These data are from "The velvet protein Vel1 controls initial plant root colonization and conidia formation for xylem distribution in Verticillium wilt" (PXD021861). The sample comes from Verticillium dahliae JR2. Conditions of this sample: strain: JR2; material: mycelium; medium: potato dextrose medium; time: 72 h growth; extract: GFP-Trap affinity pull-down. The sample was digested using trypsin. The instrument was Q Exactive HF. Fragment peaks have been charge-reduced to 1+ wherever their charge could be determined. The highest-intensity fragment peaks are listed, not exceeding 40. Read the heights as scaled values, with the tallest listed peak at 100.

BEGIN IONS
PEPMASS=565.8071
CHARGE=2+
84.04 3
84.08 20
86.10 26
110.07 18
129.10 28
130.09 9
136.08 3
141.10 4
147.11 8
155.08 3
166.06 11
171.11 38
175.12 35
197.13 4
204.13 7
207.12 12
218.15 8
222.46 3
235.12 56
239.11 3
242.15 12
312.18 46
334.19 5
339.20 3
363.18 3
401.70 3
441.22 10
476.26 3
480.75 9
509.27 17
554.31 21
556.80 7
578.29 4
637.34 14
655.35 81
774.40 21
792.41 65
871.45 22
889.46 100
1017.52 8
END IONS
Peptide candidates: {"IGAPHTLEHR": "99%"}
Mods: none | Theoretical neutral mass: 1129.5992 Da | Precursor mass error: +0.4 ppm | Cleavages seen: 9 of 9 | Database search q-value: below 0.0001 | Organism: Verticillium dahliae | Measured neutral mass: 1129.600 Da
Peak annotations:
84.04: imm(E-H2O)
86.10: imm(L/I)
110.07: imm(H)
171.11: b2+
175.12: y1+
207.12: int(PH-CO)
235.12: int(PH)
239.11: int(HT)
242.15: b3+
312.18: y2+
339.20: b4+
363.18: int(GAPH)
441.22: y3+
476.26: b5+
480.75: y8++
509.27: y9++
554.31: y4+
556.80: prec-H2O++
578.29: int(PHTLE)
637.34: y5-H2O+
655.35: y5+
774.40: y6-H2O+
792.41: y6+
871.45: y7-H2O+
889.46: y7+
1017.52: y9+